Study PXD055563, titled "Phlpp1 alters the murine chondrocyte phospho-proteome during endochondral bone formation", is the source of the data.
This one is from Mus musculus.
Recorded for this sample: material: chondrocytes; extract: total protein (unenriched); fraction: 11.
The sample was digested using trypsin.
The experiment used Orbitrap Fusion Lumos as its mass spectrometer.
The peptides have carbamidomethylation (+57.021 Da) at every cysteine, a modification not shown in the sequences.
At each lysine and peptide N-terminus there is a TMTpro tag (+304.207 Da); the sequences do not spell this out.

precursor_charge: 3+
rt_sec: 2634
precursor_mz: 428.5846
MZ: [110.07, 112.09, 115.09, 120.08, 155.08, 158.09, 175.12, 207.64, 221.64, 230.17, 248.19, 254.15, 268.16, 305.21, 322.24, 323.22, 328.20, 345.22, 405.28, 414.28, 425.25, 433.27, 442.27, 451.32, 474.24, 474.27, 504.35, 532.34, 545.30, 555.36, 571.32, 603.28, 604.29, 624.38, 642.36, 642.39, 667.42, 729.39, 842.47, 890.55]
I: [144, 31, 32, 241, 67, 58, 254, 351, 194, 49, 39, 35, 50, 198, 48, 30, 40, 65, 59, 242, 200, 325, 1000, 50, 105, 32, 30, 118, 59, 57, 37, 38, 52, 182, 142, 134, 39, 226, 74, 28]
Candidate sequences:
* HLSAEPGLR, 99%
Modified residues: only the fixed ones
Chemical formula: C50[13C]7H95N15[15N]2O16
Theoretical neutral mass: 1282.7318 Da
Precursor mass error: +0.1 ppm
Share of listed intensity explained: 66%
Protein's organism: Mus musculus
Stretches of unproven order: G7-L8
Peak labels: 442.27 = b1, 175.12 = y1, 414.28 = a1, 729.39 = y7, 425.25 = y4-NH3, 305.21 = tag ion, 221.64 = b1^2+, 624.38 = b3-H2O, 110.07 = Imm-H, 642.36 = y6, 642.39 = b3, 842.47 = b5, 155.08 = internal PG, 345.22 = y3, 158.09 = y1-NH3, 555.36 = b2, 268.16 = internal PGL, 328.20 = y3-NH3, 571.32 = y5, 112.09 = Imm-R-NH3